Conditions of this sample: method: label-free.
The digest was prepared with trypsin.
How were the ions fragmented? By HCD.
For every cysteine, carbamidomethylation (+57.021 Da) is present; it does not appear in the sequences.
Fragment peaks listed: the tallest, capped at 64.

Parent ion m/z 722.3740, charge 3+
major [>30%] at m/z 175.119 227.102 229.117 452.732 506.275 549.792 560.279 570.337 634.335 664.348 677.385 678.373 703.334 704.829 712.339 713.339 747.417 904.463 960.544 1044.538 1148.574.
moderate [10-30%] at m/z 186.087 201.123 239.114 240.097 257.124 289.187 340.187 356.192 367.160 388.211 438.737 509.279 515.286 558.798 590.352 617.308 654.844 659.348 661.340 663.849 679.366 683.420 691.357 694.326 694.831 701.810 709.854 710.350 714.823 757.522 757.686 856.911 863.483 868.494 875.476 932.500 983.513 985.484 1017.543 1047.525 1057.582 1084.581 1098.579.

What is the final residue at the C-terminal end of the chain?
R, arginine.

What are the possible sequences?
KIHNANPELTDGQIQAM(ox)LR
Chance of being right: 0.99

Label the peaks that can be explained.
175.119 (y1), 506.275 (y4), 634.335 (y5), 747.417 (y6), 875.476 (y7), 932.500 (y8), 1047.525 (y9), 1148.574 (y10), 678.373 (b6), 388.211 (b7^2+), 904.463 (b8), 452.732 (b8^2+), 1017.543 (b9), 509.279 (b9^2+), 617.308 (b11^2+), 709.854 (b13^2+), 570.337 (y5-CH4SO), 683.420 (y6-CH4SO), 868.494 (y8-CH4SO), 661.340 (b6-NH3), 340.187 (int PEL), 710.350 (b13^2+ 13C)

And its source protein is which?
Acetyl-CoA carboxylase 1 (ACACA, Q13085), residues 2231 to 2249.

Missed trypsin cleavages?
The peptide has 1, after K1.

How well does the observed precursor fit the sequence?
The theoretical m/z is 722.3759, which gives an error of -2.6 ppm.